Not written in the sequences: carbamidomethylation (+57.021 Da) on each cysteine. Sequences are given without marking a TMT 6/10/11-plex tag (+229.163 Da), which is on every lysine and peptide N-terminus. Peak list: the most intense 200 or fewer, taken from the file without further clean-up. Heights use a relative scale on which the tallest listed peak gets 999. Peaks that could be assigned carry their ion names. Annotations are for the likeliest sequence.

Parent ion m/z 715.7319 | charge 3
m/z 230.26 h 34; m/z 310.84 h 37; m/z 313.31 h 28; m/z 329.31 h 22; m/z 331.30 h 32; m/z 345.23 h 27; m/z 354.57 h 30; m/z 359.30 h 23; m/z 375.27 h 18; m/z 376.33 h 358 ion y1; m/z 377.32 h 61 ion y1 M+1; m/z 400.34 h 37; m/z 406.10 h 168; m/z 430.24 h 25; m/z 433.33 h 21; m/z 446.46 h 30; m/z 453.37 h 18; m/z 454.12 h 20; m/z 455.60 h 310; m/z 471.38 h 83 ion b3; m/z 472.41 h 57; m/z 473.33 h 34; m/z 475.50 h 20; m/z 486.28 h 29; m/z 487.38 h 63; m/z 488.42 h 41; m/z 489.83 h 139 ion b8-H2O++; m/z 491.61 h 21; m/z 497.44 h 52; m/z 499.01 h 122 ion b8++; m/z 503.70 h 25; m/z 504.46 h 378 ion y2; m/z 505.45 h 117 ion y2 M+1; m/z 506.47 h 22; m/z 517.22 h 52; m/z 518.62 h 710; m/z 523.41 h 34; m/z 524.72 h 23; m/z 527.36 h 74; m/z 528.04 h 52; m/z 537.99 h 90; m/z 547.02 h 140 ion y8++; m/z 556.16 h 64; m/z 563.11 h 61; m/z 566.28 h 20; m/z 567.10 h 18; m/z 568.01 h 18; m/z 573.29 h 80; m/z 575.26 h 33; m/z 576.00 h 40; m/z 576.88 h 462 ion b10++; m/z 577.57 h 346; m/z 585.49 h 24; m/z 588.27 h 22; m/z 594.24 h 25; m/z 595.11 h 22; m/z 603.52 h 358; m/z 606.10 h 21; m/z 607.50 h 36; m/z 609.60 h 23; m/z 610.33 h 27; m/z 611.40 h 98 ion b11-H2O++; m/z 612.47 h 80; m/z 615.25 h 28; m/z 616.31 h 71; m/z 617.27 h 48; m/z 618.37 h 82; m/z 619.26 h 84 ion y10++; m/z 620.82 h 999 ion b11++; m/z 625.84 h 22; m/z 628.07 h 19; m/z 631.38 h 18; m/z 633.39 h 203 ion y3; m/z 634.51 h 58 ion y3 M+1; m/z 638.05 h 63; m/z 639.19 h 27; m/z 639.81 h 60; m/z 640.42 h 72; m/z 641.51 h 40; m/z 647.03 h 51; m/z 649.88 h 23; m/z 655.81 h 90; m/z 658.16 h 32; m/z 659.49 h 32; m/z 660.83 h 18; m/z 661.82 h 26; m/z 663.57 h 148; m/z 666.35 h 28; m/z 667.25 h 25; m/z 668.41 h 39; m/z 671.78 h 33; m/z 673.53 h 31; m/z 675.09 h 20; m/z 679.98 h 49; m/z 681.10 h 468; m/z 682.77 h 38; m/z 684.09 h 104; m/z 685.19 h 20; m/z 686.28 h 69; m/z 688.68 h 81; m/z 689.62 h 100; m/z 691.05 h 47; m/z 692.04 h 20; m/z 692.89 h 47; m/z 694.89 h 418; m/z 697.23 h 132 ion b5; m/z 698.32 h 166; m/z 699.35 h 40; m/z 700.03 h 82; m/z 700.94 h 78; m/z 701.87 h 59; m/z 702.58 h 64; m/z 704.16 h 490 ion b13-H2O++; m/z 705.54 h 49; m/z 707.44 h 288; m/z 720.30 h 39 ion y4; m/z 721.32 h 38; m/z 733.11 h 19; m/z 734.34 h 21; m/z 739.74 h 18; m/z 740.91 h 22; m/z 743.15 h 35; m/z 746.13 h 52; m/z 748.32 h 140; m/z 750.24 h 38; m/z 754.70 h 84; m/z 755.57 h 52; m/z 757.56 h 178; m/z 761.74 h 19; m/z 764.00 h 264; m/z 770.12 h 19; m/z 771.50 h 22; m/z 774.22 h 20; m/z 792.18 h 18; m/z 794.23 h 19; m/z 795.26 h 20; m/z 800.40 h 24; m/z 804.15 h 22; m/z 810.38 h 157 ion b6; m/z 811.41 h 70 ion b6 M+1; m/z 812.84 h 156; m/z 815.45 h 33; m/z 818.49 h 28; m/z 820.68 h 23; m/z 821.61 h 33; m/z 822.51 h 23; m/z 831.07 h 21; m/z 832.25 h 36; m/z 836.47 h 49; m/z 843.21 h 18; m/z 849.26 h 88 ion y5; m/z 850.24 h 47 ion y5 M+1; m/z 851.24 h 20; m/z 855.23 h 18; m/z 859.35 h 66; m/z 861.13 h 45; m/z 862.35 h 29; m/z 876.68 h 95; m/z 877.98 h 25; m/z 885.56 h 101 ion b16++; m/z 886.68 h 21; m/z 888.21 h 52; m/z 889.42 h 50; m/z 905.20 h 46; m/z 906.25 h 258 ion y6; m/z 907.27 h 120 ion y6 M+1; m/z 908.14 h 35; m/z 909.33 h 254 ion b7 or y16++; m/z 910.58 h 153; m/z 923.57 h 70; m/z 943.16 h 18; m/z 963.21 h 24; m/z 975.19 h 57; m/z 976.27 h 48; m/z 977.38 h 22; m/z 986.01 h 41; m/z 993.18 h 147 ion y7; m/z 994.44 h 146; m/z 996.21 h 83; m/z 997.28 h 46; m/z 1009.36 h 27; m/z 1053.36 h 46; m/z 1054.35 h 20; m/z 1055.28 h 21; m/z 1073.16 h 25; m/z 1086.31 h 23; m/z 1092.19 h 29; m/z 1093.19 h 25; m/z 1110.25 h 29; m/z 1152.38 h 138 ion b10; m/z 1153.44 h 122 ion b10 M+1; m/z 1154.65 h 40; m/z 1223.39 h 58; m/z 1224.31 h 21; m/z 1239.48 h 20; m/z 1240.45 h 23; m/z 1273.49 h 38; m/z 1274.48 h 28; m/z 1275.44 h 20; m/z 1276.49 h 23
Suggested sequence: VAAPEIVSGVSGESEQK
Assignment confidence: 99%
Could also be: nothing close
PTMs: only the fixed ones
Molecular formula: C87[13C]8H159N21[15N]2O32
Precursor mass error: +0.4 ppm
Bond coverage: 13 of 16
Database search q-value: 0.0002
Species: Homo sapiens
Measured neutral mass: 2144.174 Da
Residues the ladder does not order: V1-A3, P4-E5

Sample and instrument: Species of origin: Homo sapiens. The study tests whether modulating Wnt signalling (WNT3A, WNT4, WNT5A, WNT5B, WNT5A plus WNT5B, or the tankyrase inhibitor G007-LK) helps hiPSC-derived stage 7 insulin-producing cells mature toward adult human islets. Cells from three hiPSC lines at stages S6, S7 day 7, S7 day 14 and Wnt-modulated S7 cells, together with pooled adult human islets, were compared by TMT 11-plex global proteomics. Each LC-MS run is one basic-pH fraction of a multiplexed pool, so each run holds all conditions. Conditions of this sample: run type: fraction series; material: hiPSC-derived pancreatic endocrine cells and adult pancreatic islets (mixed in TMT pool); extract: basic pH reversed-phase peptide fraction. Proteins were digested with trypsin. These are CID spectra acquired on Orbitrap Fusion. The fragment scans are low resolution (about ±0.5 m/z).